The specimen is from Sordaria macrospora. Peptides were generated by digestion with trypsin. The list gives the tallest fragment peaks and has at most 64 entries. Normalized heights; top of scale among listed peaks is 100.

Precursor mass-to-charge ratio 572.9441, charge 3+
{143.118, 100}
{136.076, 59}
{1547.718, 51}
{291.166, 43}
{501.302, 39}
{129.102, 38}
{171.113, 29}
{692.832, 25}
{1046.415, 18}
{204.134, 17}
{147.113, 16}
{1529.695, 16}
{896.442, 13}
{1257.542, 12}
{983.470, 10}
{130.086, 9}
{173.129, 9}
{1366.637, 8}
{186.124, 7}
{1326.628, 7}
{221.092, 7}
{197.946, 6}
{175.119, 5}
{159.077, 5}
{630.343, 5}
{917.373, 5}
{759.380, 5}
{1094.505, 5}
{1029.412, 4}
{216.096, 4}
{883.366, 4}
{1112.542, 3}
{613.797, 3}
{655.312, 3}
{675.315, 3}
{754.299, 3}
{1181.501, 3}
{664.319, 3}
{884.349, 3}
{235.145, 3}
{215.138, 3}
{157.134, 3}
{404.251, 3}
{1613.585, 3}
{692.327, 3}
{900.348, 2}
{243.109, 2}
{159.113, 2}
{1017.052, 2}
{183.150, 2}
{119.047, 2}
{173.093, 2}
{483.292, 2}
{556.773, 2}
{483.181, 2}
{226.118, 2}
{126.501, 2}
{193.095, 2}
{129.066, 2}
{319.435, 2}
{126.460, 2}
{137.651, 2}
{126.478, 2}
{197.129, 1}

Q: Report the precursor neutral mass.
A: Take the m/z, subtract 1.00728, multiply what remains by 3, and you get 1715.810 Da.

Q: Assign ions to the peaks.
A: 129.102 y1-H2O+, 130.086 y1-NH3+, 136.076 Imm-Y, 143.118 a2+, 147.113 y1+, 159.077 internal-GT, 171.113 b2+, 186.124 y2-H2O+, 193.095 internal-YG-CO, 204.134 y2+, 216.096 internal-TN, 221.092 internal-YG, 243.109 internal-NQ, 291.166 y3+, 404.251 y4+, 483.181 internal-SHEE, 483.292 y5-H2O+, 501.302 y5+, 630.343 y6+, 655.312 y12-NH3++, 692.327 y13++, 759.380 y7+, 896.442 y8+, 983.470 y9+, 1094.505 y10-NH3+, 1326.628 y12+, 1366.637 y13-NH3+, 1529.695 y14-NH3+

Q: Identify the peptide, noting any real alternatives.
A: AVYGTNQSHEEPISGK, 99%

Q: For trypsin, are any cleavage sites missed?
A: None present.

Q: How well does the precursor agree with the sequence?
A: The computed m/z is 572.9444; the error is therefore -0.6 ppm.

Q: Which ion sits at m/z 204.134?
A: The peak at m/z 204.134 is the ion y2+, which here means the last 2 residues (GK), charge 1+.